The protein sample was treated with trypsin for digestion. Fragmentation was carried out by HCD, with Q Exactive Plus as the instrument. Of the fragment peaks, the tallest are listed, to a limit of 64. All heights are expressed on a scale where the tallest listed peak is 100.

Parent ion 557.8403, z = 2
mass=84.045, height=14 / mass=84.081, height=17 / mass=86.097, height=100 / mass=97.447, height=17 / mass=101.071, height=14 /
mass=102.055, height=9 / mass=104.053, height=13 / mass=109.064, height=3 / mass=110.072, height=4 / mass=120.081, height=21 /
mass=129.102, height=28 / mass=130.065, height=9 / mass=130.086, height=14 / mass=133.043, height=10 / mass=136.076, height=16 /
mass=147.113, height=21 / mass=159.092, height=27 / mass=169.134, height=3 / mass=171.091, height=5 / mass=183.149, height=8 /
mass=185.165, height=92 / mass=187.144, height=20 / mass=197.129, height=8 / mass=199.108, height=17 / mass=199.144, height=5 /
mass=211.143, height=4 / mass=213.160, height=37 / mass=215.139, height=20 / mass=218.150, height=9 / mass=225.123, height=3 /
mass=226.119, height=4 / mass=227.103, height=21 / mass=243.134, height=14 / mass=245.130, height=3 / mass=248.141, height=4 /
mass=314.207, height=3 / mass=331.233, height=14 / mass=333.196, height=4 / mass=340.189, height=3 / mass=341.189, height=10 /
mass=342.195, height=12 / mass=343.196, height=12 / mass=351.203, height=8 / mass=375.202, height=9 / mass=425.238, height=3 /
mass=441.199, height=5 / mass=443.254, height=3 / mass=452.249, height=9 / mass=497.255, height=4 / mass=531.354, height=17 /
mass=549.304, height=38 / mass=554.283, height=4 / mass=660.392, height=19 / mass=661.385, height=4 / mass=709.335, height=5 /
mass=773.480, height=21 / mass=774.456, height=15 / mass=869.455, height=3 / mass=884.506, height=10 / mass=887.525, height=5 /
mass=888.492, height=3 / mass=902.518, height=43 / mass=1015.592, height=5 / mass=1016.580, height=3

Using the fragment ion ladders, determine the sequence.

The neutral mass of the precursor (m/z 557.8403, 2+) is 1113.666 Da.

y series, read from the C-terminus, starting from water plus a proton (19.018):
y1 147.113: +128.095 = K
y2 218.150: +71.037 = A
y3 331.233: +113.083 = L/I
y5 531.354: +200.121 = possibly L/I + S, or T + V (order not shown)
y6 660.392: +129.038 = E
y7 773.480: +113.088 = L/I
y8 902.518: +129.038 = E
Last y -> MH+ (whole peptide): 212.16 = possibly L/I + V (order not shown)

That gives (212.16 Da)ELE(200.121 Da)LAK; these steps do not settle the rest. Mass does not tell L from I, so L stands for either.

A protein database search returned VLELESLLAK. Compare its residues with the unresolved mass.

The gap of 212.16 is VL, calculated 212.152.
The gap of 200.121 is SL, calculated 200.116.
Calculated mass 1113.665 Da; observed 1113.666 Da.

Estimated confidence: very strong
Fragment ions: E-H2O immonium = 84.045 | K-NH3 immonium = 84.081 | L/I immonium = 86.097 | E immonium = 102.055 | y1-H2O = 129.102 | y1-NH3 = 130.086 | y1 = 147.113 | a2 = 185.165 | b2 = 213.160 | int(LE-CO) = 215.139 | y2 = 218.150 | int(LE-H2O) = 225.123 | int(LE) = 243.134 | a3 = 314.207 | y3 = 331.233 | y8-NH3 2+ = 443.254 | y5 = 531.354 | y6 = 660.392 | y7 = 773.480 | y8-H2O = 884.506 | y8 = 902.518